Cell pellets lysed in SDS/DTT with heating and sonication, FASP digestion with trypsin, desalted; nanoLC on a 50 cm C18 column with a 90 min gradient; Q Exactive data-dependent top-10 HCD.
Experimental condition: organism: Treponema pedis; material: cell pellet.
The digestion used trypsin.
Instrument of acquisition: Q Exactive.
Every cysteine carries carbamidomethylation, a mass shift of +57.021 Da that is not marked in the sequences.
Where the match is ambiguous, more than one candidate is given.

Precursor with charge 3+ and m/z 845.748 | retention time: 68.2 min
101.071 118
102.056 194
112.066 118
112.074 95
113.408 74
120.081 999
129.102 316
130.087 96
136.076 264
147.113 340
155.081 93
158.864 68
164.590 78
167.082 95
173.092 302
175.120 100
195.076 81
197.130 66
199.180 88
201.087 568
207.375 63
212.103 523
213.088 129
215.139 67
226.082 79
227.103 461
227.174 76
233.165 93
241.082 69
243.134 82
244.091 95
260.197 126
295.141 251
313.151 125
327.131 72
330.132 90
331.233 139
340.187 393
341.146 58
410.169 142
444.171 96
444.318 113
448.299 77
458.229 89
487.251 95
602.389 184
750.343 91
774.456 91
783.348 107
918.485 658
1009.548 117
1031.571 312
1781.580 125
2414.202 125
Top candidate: AEENPELFFDPNTLSNDGTIALK [high]
Theoretical neutral mass: 2534.2177 Da; Cleavages seen: 11 of 22; Source protein: prolyl oligopeptidase (TPE_0822, S5ZYW0)
Interpreted peaks:
102.056  immonium E
120.081  immonium F
129.102  y1-H2O
130.087  y1-NH3
147.113  y1
173.092  a2
197.130  internal-TL-H2O
201.087  b2
212.103  internal-NP
213.088  internal-DP
215.139  internal-TL
226.082  internal-EN-H2O
227.103  internal-PE
243.134  internal-EL
244.091  internal-EN
260.197  y2
295.141  internal-PNT-H2O
313.151  internal-PNT
327.131  internal-DPN
330.132  b3
331.233  y3
340.187  internal-PEL
341.146  internal-ENP
410.169  internal-FFD
444.171  b4
444.318  y4
487.251  internal-PELF
602.389  y6
783.348  b7
918.485  y9
1031.571  y10